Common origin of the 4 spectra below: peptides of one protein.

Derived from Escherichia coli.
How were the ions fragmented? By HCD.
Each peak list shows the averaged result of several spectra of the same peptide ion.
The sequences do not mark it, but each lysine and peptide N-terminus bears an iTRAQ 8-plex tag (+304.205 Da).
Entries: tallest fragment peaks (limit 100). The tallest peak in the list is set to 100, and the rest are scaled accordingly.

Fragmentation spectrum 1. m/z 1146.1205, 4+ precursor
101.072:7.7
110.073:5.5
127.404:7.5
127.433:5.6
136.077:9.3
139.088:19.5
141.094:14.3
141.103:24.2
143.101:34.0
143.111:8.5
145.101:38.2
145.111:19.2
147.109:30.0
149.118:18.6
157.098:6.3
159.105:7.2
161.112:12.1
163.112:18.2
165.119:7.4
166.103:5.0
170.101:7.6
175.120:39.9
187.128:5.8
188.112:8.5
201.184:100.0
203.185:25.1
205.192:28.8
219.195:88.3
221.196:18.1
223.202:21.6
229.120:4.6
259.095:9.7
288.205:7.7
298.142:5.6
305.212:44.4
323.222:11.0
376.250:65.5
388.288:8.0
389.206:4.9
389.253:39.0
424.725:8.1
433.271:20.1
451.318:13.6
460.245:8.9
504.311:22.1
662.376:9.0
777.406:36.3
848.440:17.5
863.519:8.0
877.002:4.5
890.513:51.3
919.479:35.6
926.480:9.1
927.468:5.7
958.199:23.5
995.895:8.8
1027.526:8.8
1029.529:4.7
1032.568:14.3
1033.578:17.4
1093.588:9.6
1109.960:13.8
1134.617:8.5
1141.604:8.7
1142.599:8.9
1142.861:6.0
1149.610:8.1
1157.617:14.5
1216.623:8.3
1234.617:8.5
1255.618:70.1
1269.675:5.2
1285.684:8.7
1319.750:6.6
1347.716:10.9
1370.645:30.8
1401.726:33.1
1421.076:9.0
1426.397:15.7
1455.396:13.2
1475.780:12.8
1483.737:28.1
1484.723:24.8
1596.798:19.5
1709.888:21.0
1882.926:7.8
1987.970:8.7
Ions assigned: 175.120 = y1 +R; 288.205 = y2 +I; 389.253 = y3 +T; 926.480 = y7; 1027.526 = y8 +T; 1255.618 = y11 +GGN; 1370.645 = y12 +D; 1483.737 = y13 +I; 1596.798 = y14 +I; 1709.888 = y15 +I; 1157.617 = y18++ +KGD; 1401.726 = y22++; 376.250 = b1 +A; 433.271 = b2 +G; 504.311 = b3 +A; 662.376 = b5 +GT; 777.406 = b6 +D; 848.440 = b7 +A; 919.479 = b8 +A; 1032.568 = b9 +I; 1234.617 = b11 +DS; 1347.716 = b12 +L; 890.513 = b13++ +K; 1134.617 = b17++; 958.199 = b20+++ +KGD; 995.895 = b21+++ +I; 1033.578 = b22+++ +I; 1216.623 = b11-H2O; 229.120 = int. ID; 101.072 = imm Q; 136.077 = imm Y; 305.212 = cleaved tag; 927.468 = y7 13C; 1484.723 = y13 13C
Top hit: AGAGTDAAIDSLKPYLDKGDIIIDGGNTFFQDTIR, 99%

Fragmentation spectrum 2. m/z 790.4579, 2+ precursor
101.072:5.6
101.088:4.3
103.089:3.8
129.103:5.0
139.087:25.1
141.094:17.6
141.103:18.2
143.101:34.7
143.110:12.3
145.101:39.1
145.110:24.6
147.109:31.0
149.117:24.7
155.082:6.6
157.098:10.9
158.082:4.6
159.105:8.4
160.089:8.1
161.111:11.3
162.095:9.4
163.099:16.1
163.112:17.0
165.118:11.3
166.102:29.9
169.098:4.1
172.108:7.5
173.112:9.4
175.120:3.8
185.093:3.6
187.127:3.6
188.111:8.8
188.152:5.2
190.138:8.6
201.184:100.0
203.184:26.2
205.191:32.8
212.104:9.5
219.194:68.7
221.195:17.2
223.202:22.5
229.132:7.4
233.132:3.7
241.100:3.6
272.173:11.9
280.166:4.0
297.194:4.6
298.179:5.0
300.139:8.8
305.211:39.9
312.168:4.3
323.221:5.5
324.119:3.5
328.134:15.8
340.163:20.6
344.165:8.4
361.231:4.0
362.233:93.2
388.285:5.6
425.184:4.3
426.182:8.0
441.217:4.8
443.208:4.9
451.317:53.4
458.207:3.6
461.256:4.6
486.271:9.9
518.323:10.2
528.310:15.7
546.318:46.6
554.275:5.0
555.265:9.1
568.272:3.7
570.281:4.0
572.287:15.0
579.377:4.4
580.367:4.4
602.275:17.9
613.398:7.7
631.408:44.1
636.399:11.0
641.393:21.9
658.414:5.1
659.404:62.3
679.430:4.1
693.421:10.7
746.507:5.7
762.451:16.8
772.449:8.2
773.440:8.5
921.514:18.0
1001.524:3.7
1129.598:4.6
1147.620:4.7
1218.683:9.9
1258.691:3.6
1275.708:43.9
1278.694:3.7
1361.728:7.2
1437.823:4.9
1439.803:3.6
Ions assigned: 451.317 = y1 +K; 579.377 = y2 +Q; 636.399 = y3 +G; 693.421 = y4 +G; 921.514 = y6 +MP; 461.256 = y6++; 1218.683 = y9 +PSI; 362.233 = b1 +G; 546.318 = b3 +PS; 659.404 = b4 +I; 1129.598 = b9; 773.440 = y5-NH3; 528.310 = b3-H2O; 641.393 = b4-H2O; 518.323 = a3; 631.408 = a4; 212.104 = int. PGG; 280.166 = int. PSI-H2O; 298.179 = int. PSI; 340.163 = int. PGGQ; 101.072 = imm Q; 305.211 = cleaved tag
Top hit: GPSIMPGGQK, 99%

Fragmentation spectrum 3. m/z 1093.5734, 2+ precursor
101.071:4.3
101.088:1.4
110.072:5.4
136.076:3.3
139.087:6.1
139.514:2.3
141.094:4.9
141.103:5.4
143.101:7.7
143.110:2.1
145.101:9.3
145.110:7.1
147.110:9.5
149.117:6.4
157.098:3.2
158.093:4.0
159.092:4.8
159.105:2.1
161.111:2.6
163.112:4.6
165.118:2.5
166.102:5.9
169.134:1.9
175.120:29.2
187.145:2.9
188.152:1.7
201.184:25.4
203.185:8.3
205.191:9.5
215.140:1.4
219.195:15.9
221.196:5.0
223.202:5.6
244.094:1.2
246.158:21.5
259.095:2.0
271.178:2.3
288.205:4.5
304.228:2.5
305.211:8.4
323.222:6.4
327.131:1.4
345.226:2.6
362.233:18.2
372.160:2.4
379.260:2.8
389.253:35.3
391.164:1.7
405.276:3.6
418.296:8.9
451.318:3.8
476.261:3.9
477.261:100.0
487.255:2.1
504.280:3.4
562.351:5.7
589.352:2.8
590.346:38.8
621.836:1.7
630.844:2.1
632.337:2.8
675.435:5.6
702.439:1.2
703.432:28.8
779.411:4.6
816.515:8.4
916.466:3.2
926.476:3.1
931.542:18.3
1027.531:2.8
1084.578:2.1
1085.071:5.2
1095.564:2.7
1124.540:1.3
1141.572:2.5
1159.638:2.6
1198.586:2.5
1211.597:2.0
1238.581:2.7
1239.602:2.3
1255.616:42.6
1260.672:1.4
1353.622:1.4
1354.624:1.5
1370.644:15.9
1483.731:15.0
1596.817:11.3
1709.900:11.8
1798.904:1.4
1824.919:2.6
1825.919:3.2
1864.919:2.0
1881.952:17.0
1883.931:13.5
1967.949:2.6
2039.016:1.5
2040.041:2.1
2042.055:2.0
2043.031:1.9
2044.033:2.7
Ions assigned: 175.120 = y1 +R; 288.205 = y2 +I; 389.253 = y3 +T; 504.280 = y4 +D; 632.337 = y5 +Q; 779.411 = y6 +F; 926.476 = y7 +F; 1027.531 = y8 +T; 1141.572 = y9 +N; 1198.586 = y10 +G; 1255.616 = y11 +G; 1370.644 = y12 +D; 1483.731 = y13 +I; 1596.817 = y14 +I; 1709.900 = y15 +I; 1824.919 = y16 +D; 362.233 = b1 +G; 477.261 = b2 +D; 590.346 = b3 +I; 703.432 = b4 +I; 816.515 = b5 +I; 931.542 = b6 +D; 1159.638 = b9 +GGN; 1260.672 = b10 +T; 158.093 = y1-NH3; 271.178 = y2-NH3; 487.255 = y4-NH3; 1124.540 = y9-NH3; 1238.581 = y11-NH3; 1353.622 = y12-NH3; 1881.952 = b15-NH3; 562.351 = a3; 675.435 = a4; 1084.578 = prec-H2O++; 1085.071 = prec-NH3++; 187.145 = int. TI-CO; 215.140 = int. TI; 244.094 = int. QD; 391.164 = int. FQD; 101.071 = imm Q; 305.211 = cleaved tag; 1239.602 = y11-NH3 13C; 1354.624 = y12-NH3 13C; 1825.919 = y16 13C
Top hit: GDIIIDGGNTFFQDTIR, 99%

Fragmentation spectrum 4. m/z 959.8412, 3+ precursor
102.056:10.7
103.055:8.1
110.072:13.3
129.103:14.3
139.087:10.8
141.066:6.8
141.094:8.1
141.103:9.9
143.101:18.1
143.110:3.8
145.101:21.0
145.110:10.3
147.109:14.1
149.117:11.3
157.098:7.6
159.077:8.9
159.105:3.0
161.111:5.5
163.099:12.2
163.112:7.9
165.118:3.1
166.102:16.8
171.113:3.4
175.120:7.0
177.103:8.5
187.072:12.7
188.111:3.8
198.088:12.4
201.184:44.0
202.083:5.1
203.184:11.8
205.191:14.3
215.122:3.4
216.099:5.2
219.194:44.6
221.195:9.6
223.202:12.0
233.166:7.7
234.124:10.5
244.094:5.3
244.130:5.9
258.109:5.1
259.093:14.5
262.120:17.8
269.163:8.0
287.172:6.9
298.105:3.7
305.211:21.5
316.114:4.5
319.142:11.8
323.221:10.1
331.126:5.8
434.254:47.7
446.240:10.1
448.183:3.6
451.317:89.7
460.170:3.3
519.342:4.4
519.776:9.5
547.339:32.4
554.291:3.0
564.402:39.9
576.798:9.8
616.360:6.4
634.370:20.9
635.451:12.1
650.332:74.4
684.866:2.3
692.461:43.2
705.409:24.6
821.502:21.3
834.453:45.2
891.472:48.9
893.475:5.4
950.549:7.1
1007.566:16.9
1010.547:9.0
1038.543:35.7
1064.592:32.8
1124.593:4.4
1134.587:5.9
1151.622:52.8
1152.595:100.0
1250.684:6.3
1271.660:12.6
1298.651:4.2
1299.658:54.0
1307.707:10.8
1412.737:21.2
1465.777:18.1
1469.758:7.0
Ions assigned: 451.317 = y1 +K; 564.402 = y2 +L; 692.461 = y4 +GA; 821.502 = y5 +E; 950.549 = y6 +E; 1007.566 = y7 +G; 1064.592 = y8 +G; 1151.622 = y9 +S; 1250.684 = y10 +V; 1307.707 = y11 +G; 1465.777 = y13 +GT; 434.254 = b1 +E; 547.339 = b2 +L; 634.370 = b3 +S; 705.409 = b4 +A; 834.453 = b5 +E; 891.472 = b6 +G; 1038.543 = b7 +F; 1152.595 = b8 +N; 1299.658 = b9 +F; 1412.737 = b10 +I; 1469.758 = b11 +G; 616.360 = b3-H2O; 519.342 = a2; 1010.547 = a7; 1124.593 = a8; 1271.660 = a9; 129.103 = int. GV-CO; 141.066 = int. SA-H2O; 157.098 = int. GV; 159.077 = int. SA; 171.113 = int. IG; 187.072 = int. EG; 198.088 = int. GTG-H2O; 202.083 = int. SGG; 216.099 = int. GTG; 234.124 = int. FN-CO; 244.094 = int. GGE; 244.130 = int. GVS; 258.109 = int. AEG; 259.093 = int. EE; 262.120 = int. FN; 298.105 = int. GEE-H2O; 316.114 = int. GEE; 319.142 = int. GFN; 331.126 = int. SGGE; 448.183 = int. EGFN; 102.056 = imm E; 305.211 = cleaved tag
Top hit: ELSAEGFNFIGTGVSGGEEGALK, 99%

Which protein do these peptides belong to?
6-phosphogluconate dehydrogenase, decarboxylating (gnd, P00350).

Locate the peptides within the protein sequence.
AGAGTDAAIDSLKPYLDKGDIIIDGGNTFFQDTIR (76-110), GDIIIDGGNTFFQDTIR (94-110), ELSAEGFNFIGTGVSGGEEGALK (114-136), GPSIMPGGQK (137-146).

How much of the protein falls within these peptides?
The covered part amounts to 68 of 468 residues (15%).